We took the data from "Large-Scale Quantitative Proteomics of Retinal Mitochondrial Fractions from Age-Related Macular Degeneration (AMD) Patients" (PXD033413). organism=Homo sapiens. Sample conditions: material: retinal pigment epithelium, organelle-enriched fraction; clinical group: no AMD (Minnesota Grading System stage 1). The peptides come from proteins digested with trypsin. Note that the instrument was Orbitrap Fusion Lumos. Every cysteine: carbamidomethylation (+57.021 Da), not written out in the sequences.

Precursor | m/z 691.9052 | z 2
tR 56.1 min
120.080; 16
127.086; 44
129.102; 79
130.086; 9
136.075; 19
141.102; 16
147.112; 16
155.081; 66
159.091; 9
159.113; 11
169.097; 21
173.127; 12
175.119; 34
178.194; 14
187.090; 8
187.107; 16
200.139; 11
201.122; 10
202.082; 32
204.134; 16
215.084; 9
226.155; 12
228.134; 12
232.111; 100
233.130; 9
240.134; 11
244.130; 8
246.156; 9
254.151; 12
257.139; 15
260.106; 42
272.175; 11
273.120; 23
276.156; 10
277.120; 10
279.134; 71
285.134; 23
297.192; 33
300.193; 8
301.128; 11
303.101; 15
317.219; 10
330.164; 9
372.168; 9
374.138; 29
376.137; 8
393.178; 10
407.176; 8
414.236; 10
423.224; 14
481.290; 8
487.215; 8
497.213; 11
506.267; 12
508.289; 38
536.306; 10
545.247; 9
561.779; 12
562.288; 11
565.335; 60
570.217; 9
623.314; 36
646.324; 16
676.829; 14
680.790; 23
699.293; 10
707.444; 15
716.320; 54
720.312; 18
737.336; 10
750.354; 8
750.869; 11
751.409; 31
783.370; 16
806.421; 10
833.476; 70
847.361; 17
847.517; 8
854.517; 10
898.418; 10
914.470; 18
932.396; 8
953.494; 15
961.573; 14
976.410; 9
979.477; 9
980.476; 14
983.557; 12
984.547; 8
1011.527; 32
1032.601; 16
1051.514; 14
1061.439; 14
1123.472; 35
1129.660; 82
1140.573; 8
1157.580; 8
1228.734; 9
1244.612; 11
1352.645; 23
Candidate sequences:
- GPVPAKPTVLFEK (confidence 0.99)
Mods: none
Formula: C66H107N15O17
Calculated mass: 1381.7969 Da
Mass error: -0.8 ppm
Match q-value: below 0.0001
Protein's organism: Homo sapiens
Precursor neutral mass: 1381.796 Da
Order not fixed by the main ion series: G1-P2, P7-V9
Fragment matches: 147.112 = y1; 276.156 = y2; 423.224 = y3; 536.306 = y4; 833.476 = y7; 961.573 = y8; 481.290 = y8^2; 1032.601 = y9; 1129.660 = y10; 565.335 = y10^2; 1228.734 = y11; 155.081 = b2; 254.151 = b3; 129.102 = y1-18; 130.086 = y1-17; 508.289 = y9-17^2; 127.086 = a2; 226.155 = a3; 297.192 = internal-PAK; 120.080 = immonium F
Another precursor seems to contribute: SNAYHFPDEPYKDGYIR, charge 3, m/z 691.32; its peaks: 175.119 = y1; 202.082 = b2; 273.120 = b3; 623.314 = y5; 720.312 = b6; 751.409 = y6; 914.470 = y7; 932.396 = b8; 1011.527 = y8; 1061.439 = b9; 1140.573 = y9; 1352.645 = y11